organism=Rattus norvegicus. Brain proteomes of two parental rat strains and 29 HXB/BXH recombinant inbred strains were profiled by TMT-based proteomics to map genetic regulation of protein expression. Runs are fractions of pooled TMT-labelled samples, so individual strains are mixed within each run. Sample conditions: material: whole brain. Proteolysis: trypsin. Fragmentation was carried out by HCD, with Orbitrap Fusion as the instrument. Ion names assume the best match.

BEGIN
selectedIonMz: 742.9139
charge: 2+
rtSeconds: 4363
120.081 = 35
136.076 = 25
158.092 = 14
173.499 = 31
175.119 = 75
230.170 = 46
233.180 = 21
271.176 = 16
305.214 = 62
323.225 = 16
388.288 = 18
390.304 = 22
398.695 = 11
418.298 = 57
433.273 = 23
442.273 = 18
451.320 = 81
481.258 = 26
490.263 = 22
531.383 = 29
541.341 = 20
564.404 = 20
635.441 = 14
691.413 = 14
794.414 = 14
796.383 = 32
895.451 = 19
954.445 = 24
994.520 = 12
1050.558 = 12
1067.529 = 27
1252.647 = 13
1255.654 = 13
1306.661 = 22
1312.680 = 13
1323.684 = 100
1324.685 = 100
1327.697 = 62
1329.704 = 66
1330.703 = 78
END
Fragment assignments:
120.081 immonium F
158.092 y1-NH3
175.119 y1
271.176 y2-NH3
305.214 intact tag
390.304 a1
418.298 b1
531.383 b2
691.413 b3
794.414 y7
954.445 y8
1050.558 b7
1067.529 y9
Best candidate: [TMTpro]-LLC[Carbamidomethyl]SNSAFLR - 0.99
Elemental formula: C59[13C]7H110N16[15N]2O18S; Calculated monoisotopic mass: 1483.8142 Da; Mass error: -0.6 ppm; Matched intensity: 30%